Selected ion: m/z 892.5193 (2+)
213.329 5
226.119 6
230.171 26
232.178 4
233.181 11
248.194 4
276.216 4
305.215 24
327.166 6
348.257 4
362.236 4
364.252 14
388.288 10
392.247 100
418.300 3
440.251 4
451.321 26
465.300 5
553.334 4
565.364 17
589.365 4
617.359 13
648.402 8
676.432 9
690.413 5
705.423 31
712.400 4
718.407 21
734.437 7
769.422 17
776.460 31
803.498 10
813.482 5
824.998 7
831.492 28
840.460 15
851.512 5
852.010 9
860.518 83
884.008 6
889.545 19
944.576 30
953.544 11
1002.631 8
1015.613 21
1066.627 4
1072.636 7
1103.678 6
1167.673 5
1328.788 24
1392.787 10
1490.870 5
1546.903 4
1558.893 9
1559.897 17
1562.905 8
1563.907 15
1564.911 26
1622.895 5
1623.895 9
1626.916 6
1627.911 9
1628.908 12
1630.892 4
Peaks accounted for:
ion	m/z
y1 +K(+304.21)	451.32
y2 +N	565.36
y3 +M(+15.99)	712.40
y4 +G	769.42
y5 +A	840.46
y6 +L	953.54
y7 +L	1066.63
y8 +T	1167.67
y10 +PQ	1392.79
b1 +(+304.21)-S	392.25
b3 +PQ	617.36
b4 +T	718.41
b5 +L	831.49
b6 +L	944.58
b7 +A	1015.61
b8 +G	1072.64
y3-CH4SO	648.40
y4-CH4SO	705.42
y5-CH4SO	776.46
y6-CH4SO	889.55
y7-CH4SO	1002.63
y8-CH4SO	1103.68
y10-CH4SO	1328.79
b5-H2O	813.48
a1	364.25
a3	589.37
a4	690.41
a5	803.50
parent-CH4SO^2+	860.52
parent-NH3^2+	884.01
int PQ	226.12
int PQT	327.17
int PQTL	440.25
int PQTLL	553.33
whole tag	305.22
Possible peptides: {"(+304.21)-SPQTLLAGM(+15.99)NK(+304.21)": "very high, 99%"}
Modifications: a TMTpro tag on the N-terminus, oxidation on M9 and a TMTpro tag on K11
Calculated mass: 1783.0159 Da
Backbone bonds with an ion: 9 of 10
Source protein: ATP-binding cassette sub-family E member 1 (ABCE1, P61221)
Cleavage: one end was not made by the enzyme

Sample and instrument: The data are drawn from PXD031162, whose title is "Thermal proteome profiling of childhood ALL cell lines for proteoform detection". Sample organism: Homo sapiens. Sample conditions: material: cells; health: childhood B cell precursor acute lymphoblastic leukemia; extract: soluble protein after heat treatment; fraction: 57. Cleaved with trypsin. Mass spectrometer: Q Exactive HF. Fragmentation method: HCD.